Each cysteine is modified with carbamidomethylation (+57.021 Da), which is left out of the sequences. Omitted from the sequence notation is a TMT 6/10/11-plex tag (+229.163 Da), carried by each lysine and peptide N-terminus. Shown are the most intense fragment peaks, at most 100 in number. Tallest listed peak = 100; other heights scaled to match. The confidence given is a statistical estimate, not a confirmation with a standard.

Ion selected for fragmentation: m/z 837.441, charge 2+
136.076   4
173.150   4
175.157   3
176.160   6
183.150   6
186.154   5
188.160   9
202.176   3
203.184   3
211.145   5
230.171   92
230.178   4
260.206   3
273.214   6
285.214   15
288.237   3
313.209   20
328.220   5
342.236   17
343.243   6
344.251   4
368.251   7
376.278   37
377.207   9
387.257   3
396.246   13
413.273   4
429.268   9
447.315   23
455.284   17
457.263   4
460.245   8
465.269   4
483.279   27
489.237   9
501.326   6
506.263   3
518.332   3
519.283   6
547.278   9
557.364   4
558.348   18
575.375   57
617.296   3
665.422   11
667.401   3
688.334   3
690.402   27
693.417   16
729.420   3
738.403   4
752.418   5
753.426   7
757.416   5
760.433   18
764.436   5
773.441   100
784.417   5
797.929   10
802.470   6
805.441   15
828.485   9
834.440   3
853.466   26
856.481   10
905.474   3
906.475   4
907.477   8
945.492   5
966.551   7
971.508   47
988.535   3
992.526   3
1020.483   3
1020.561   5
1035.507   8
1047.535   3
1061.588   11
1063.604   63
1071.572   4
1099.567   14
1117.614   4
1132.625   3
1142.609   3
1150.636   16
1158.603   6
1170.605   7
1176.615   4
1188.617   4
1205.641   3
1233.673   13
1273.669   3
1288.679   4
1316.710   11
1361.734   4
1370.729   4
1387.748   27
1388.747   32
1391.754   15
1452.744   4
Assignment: M(+15.99)M(+15.99)SPLYDQAK (99%)
PTMs: oxidation on M1 and oxidation on M2
Calculated monoisotopic mass: 1672.8570 Da
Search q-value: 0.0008
From protein: Cysteine desulfurase IscS (iscS, B8FQR1)
Location: 381-390
Observed mass: 1672.867 Da
Residues the ladder does not order: none
Peaks accounted for: imm. Y = 136.08 | cleaved tag = 230.17 | y1 = 376.28 | b1 = 377.21 | y2 = 447.32 | b2-CH4SO = 460.25 | internal-PLYD = 489.24 | b3-CH4SO = 547.28 | y3-H2O = 557.36 | y3-NH3 = 558.35 | y3 = 575.38 | internal-PLYDQ = 617.30 | internal-PLYDQA = 688.33 | y4 = 690.40 | b5-CH4SO = 757.42 | p-CH4SO^2 = 805.44 | y5 = 853.47 | y6 = 966.55 | b7-CH4SO = 1035.51 | y7 = 1063.60 | y8-H2O = 1132.63 | y8 = 1150.64 | y9-CH4SO = 1233.67

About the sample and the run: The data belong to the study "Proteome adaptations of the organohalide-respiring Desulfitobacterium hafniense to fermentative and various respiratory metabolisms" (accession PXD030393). The sample material stems from Desulfitobacterium hafniense DCB-2. Sample details: strain: DCB-2; material: cells; extract: OFF-Gel peptide fraction; fraction: 06. Digested with trypsin. The measurements used Orbitrap Fusion Lumos as the mass spectrometer and HCD for fragmentation.